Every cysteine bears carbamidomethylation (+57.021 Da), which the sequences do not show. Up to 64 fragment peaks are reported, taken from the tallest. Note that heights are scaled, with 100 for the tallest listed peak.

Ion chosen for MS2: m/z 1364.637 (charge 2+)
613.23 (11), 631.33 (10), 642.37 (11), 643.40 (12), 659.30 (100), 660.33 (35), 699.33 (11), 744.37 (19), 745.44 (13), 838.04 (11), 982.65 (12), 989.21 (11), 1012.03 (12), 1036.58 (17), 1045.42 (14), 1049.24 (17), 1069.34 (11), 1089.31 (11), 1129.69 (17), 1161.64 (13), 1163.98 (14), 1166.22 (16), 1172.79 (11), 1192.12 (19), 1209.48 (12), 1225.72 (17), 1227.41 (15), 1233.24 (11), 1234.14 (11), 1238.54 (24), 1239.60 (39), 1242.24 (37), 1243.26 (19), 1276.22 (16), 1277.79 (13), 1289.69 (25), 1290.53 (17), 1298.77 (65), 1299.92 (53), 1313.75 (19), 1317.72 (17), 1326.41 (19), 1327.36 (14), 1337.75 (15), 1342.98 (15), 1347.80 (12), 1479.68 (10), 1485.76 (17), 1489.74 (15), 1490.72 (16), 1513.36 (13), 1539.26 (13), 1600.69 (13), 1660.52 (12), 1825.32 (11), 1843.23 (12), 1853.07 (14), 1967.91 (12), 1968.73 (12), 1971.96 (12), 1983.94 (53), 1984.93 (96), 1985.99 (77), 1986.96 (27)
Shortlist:
1. LLCEDLPGTEDFVGHQGTVPSDNID: moderate, 75%
Observed mass: 2727.259 Da
Ions assigned: 660.33 [y6]; 1045.42 [y10]; 1239.60 [y12]; 1485.76 [y14]; 1600.69 [y15]; 1984.93 [y19]; 631.33 [b5]; 744.37 [b6]; 1489.74 [b13]; 642.37 [y6-H2O]; 1967.91 [y19-NH3]; 613.23 [b5-H2O]; 1490.72 [b13 13C]; 1968.73 [y19-NH3 13C]; 1985.99 [y19 13C]

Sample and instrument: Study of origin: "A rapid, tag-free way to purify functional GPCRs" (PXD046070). Species sampled: Chlorocebus aethiops. The sample: material: affinity-purified beta2 adrenergic receptor fractions, gel band; treatment: Galpha C-terminal peptide affinity purification; fraction: upper gel band (75 kDa, fractions 6-8). Proteolysis: trypsin. The instrument in this experiment was Orbitrap Fusion; ions were fragmented by CID. Fragment m/z values are accurate only to about 0.5.